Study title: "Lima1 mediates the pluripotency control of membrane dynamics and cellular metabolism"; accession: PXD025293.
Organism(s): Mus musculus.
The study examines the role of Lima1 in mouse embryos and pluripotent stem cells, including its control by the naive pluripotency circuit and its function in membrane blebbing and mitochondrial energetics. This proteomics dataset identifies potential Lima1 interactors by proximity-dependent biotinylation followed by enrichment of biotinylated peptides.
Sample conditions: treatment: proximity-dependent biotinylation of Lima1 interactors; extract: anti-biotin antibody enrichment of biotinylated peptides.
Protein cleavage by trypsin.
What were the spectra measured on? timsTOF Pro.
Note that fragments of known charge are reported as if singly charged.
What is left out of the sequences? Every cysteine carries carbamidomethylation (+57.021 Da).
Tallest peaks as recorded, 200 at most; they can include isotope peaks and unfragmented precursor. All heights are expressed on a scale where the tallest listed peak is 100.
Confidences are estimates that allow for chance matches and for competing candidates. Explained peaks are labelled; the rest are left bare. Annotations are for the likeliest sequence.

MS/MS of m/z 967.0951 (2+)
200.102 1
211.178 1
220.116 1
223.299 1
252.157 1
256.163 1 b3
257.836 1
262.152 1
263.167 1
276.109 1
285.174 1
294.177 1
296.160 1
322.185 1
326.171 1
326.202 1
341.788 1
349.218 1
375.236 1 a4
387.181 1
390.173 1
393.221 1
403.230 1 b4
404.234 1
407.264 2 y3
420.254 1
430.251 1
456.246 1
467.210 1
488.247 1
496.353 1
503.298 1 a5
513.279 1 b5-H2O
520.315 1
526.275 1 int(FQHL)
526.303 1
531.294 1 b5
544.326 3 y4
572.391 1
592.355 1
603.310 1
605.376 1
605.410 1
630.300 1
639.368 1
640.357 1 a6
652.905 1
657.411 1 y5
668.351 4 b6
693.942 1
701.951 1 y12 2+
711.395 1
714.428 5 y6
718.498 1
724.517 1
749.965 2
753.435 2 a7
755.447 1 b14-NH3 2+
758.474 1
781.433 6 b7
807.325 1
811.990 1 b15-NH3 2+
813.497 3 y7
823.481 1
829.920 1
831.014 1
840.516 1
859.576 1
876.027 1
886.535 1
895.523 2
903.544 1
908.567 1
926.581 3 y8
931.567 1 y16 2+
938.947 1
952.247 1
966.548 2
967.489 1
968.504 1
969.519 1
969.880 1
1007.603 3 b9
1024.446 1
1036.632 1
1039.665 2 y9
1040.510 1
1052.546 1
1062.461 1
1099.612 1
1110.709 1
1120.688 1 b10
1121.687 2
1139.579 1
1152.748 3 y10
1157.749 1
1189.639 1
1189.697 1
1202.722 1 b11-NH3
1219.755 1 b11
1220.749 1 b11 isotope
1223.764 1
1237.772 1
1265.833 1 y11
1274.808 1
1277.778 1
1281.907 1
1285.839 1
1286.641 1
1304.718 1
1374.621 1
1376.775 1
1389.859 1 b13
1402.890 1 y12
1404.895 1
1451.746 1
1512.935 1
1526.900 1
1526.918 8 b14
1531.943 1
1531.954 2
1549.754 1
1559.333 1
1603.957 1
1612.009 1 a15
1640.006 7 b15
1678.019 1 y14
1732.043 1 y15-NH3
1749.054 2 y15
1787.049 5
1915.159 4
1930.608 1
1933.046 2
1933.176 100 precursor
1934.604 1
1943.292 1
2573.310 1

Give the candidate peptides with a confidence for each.
AIAFQHLLLLVGLHIFK (secure)

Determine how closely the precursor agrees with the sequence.
Calculation gives m/z 967.0929, hence an error of +2.2 ppm.

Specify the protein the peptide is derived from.
Myb-binding protein 1A (Mybbp1a, Q7TPV4), residues 590 to 606.

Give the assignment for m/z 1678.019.
That's y14 at m/z 1678.019, in other words the last 14 residues (FQHLLLLVGLHIFK), charge 1+.